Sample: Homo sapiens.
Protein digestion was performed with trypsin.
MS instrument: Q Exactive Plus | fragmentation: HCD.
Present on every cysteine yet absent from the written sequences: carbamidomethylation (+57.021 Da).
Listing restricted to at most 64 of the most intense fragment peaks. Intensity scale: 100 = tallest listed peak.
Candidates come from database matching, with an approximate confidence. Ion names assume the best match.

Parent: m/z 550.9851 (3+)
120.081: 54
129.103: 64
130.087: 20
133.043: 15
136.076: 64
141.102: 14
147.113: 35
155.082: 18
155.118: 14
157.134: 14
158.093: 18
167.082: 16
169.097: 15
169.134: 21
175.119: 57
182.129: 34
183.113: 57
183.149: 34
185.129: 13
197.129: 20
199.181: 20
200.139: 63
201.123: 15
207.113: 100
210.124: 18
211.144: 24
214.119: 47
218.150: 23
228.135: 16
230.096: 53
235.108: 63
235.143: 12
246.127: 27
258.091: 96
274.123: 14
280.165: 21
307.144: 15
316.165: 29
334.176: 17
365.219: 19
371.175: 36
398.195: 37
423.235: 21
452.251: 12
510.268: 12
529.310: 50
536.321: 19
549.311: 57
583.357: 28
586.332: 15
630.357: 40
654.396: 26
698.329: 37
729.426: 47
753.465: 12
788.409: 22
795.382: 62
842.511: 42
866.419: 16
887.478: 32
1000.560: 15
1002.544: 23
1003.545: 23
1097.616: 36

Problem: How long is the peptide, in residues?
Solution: 14 amino acid residues.

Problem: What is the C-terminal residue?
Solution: K = lysine.

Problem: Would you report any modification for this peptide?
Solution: No modifications to list.

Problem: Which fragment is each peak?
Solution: 147.113: y1, 307.144: y2, 788.409: y6, 887.478: y7, 1000.560: y8, 1097.616: y9, 549.311: y9^2+, 228.135: b2, 129.103: y1-H2O, 130.087: y1-NH3, 210.124: b2-H2O, 423.235: b4-H2O, 536.321: b5-H2O, 200.139: a2, 133.043: C(cam) immonium

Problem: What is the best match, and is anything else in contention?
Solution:
1. QVVNLPLVERPVCK (0.98)

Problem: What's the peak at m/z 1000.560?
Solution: It is y8 at m/z 1000.560: the last 8 residues (LVERPVCK), charge 1+.

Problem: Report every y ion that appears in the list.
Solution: y1, y2, y6, y7, y8 and y9.

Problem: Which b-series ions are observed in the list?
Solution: b2.